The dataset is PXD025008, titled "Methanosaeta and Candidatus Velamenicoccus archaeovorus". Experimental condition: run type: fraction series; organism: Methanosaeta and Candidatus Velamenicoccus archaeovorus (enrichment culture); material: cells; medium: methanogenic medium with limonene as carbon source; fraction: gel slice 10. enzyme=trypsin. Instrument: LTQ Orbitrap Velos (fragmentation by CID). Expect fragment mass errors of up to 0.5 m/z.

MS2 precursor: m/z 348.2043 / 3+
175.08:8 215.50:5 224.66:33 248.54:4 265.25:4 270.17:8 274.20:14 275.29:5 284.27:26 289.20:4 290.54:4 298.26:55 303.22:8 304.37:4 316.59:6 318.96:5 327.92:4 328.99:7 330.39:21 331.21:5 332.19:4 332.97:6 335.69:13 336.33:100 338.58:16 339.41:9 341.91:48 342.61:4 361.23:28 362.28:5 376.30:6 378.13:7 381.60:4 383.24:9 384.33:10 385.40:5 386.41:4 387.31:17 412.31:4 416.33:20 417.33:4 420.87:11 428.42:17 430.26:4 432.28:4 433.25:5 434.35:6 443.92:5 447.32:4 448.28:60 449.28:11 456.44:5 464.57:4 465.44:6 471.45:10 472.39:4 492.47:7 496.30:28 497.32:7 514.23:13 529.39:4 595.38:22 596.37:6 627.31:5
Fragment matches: y1 175.08, y2 274.20, y3 361.23, y4 448.28, y4++ 224.66, y6++ 338.58, y7++ 387.31, b2 270.17, b4 496.30, b5 595.38, b5++ 298.26, b6++ 341.91, y3 M+1 362.28, y4 M+1 449.28, b4 M+1 497.32, b5 M+1 596.37
Best candidate: IRPEVSSVR, confident
Backbone bonds with an ion: 7 of 8
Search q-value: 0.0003
Observed mass: 1041.591 Da
Order taken from the database: I1-R2